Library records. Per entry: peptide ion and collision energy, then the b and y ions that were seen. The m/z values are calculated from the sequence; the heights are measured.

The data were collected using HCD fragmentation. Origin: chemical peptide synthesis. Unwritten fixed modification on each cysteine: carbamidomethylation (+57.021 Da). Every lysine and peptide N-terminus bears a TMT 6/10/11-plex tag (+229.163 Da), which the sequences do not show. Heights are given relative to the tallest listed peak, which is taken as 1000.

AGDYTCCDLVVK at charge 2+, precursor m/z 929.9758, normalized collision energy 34
301.21:190[b1+] 358.23:110[b2+] 376.28:600[y1+] 473.26:1000[b3+] 475.34:400[y2+] 574.41:180[y3+]
636.32:220[b4+] 687.50:240[y4+] 737.37:180[b5+] 802.52:50[y5+] 897.40:110[b6+] 962.55:50[y6+]
1057.43:50[b7+] 1122.58:60[y7+] 1172.45:950[b8+] 1223.63:50[y8+] 1285.54:290[b9+] 1384.61:190[b10+]
1386.70:70[y9+] 1483.68:70[b11+] 1501.72:30[y10+] 1558.74:30[y11+]

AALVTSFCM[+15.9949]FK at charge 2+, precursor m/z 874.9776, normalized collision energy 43
301.21:570[b1+] 372.24:1000[b2+] 376.28:270[y1+] 485.33:830[b3+] 523.34:170[y2+] 584.40:360[b4+]
685.44:140[b5+] 772.48:80[b6+] 919.55:30[b7+] 1079.58:30[b8+]

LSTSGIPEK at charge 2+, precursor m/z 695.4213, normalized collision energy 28
343.25:290[b1+] 376.28:240[y1+] 430.29:130[b2+] 505.32:10[y2+] 531.33:90[b3+] 602.37:1000[y3+]
618.37:100[b4+] 675.39:190[b5+] 715.46:60[y4+] 772.48:80[y5+] 788.47:610[b6+] 859.51:90[y6+]
960.56:70[y7+] 1014.57:80[b8+] 1047.59:170[y8+]

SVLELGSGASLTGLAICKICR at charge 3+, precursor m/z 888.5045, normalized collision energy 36
175.12:720[y1+] 317.20:510[b1+] 335.15:130[y2+] 416.27:460[b2+] 483.26:90[y5++] 529.35:400[b3+]
575.33:100[y7++] 658.40:1000[b4+] 660.38:340[y9++] 710.90:370[y10++] 771.48:560[b5+] 810.96:230[y12++]
828.50:410[b6+] 846.48:240[y13++] 874.99:240[y14++] 915.53:310[b7+] 918.51:190[y15++] 947.02:460[y16++]
965.52:400[y5+] 972.56:240[b8+] 1003.56:460[y17++] 1043.59:400[b9+] 1068.08:220[y18++] 1078.61:430[y6+]
1124.62:460[y19++] 1130.63:330[b10+] 1149.64:460[y7+] 1245.20:240[b20++] 1262.73:220[y8+] 1319.75:570[y9+]
1401.78:160[b13+] 1420.80:380[y10+] 1620.91:190[y12+]